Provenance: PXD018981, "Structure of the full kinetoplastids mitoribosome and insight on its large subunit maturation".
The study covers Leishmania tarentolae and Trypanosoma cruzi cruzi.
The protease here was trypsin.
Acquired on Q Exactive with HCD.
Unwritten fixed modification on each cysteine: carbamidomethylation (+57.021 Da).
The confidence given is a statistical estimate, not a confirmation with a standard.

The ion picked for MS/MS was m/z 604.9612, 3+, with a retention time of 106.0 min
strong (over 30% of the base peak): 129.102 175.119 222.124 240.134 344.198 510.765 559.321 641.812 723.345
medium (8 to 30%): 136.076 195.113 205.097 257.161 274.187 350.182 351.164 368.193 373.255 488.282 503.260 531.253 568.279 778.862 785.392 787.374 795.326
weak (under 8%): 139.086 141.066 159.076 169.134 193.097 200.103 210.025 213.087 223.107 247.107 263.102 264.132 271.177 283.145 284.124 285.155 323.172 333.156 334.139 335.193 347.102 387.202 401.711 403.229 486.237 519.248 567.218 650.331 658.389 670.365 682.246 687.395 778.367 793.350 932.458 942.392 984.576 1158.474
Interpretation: [-17.0265]-QKQYFDAFDQRVER
Confidence: 0.98
Mods: cyclisation to pyroglutamate on the N-terminus
Precursor error: +1.5 ppm
Intensity explained: 61%
Cleavages seen: 9 of 13
Species: Leishmania tarentolae
Interpreted peaks:
imm Y 136.076
y1 175.119
b2-H2O 222.124
b2-NH3 223.107
b2 240.134
internal-KQ 257.161
internal-FD 263.102
internal-FDA 334.139
y5-H2O++ 335.193
y5++ 344.198
b3-H2O 350.182
b3-NH3 351.164
b3 368.193
y6++ 401.711
y3 403.229
a4 503.260
y8++ 510.765
b4 531.253
y9++ 568.279
y10++ 641.812
y5-NH3 670.365
y5 687.395
y11++ 723.345
y12-H2O++ 778.367
y12-NH3++ 778.862
y6-NH3 785.392
y12++ 787.374
b6 793.350
y7-NH3 932.458